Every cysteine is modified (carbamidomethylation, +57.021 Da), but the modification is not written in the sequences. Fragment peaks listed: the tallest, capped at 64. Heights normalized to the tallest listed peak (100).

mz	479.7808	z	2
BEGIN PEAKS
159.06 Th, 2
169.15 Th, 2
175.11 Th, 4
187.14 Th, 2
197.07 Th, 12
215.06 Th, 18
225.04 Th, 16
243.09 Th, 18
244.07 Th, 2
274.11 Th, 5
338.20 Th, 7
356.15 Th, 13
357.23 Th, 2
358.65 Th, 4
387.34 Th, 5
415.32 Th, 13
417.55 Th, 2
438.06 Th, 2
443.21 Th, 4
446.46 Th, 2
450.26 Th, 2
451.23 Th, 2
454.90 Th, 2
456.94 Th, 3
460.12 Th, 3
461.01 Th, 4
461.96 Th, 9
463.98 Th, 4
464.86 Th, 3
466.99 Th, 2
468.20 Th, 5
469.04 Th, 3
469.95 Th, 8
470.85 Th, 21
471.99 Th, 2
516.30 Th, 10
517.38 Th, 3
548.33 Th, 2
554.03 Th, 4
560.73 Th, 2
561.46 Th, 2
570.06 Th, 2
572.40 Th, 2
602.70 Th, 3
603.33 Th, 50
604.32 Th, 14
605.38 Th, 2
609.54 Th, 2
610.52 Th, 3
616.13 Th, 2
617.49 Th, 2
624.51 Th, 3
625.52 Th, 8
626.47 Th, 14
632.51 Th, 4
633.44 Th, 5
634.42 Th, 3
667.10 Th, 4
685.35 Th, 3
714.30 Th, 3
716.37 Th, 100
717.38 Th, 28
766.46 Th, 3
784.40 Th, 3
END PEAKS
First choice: (ac)-SILSELVR
Confidence: favoured
Other possibilities: none in contention
Measured neutral mass: 957.547 Da
Matched peaks:
- 716.37: y6
- 603.33: y5
- 717.38: y6 M+1
- 470.85: prec-H2O++
- 243.09: b2
- 215.06: a2
- 225.04: b2-H2O
- 604.32: y5 M+1
- 356.15: b3
- 415.32: y7++
- 516.30: y4
- 338.20: b3-H2O
- 274.11: y2
- 387.34: y3
- 175.11: y1
- 443.21: b4
- 685.35: b6
- 766.46: b7-H2O
- 784.40: b7
- 517.38: y4 M+1
- 357.23: b3 M+1

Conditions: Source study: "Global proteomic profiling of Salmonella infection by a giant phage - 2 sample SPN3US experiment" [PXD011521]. The proteins underwent trypsin digestion. Acquired on LTQ Orbitrap Velos. Fragment m/z values are accurate only to about 0.5.